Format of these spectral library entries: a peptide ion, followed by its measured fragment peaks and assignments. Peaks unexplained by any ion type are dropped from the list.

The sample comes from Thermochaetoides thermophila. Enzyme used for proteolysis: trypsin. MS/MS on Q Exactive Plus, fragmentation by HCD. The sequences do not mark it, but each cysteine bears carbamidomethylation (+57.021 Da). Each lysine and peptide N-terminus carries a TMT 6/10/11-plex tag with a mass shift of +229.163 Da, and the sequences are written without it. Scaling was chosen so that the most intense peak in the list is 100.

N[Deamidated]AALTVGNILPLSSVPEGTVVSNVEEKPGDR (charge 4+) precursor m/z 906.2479
175.12:7 y1
183.15:9 LP-CO internal
211.14:7 LP internal
230.17:7 intact tag
271.14:4 VGN internal
280.16:2 PLS-H2O internal
298.18:8 PLS internal
345.20:6 b1
385.21:6 PLSS internal
444.22:7 y4
484.28:4 PLSSV internal
600.35:11 b4
683.39:12 b5-H2O
701.40:19 b5
800.47:9 b6
857.49:10 b7
858.46:7 y14^2+
922.98:3 y15^2+
930.52:3 y6
962.50:4 y16-H2O^2+
971.51:100 y16^2+
1021.04:6 y17^2+
1059.56:2 y7
1064.56:7 y18^2+
1084.62:15 b9
1108.07:10 y19^2+
1164.62:3 y20^2+
1197.70:18 b10
1204.13:3 y21-H2O^2+
1213.14:37 y21^2+
1269.68:3 y22^2+
1272.66:2 y9
1359.71:4 y10
Conf.: firm

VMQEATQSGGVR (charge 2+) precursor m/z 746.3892
158.09:8 y1-NH3
175.12:38 y1
230.17:78 intact tag
301.24:34 a1
314.18:5 y3-NH3
329.24:46 b1
371.20:7 y4-NH3
388.23:5 y4
458.23:7 y5-NH3
460.28:22 b2
475.26:7 y5
588.34:15 b3
704.37:9 y7
717.38:27 b4
737.38:25 p-H2O^2+
737.88:28 p-NH3^2+
775.40:32 y8
788.41:23 b5
889.46:15 b6
904.44:17 y9
999.51:5 b7-H2O
1015.48:9 y10-NH3
1017.52:16 b7
1032.50:32 y10
1104.55:8 b8
1163.54:100 y11
1218.59:17 b10
Conf.: firm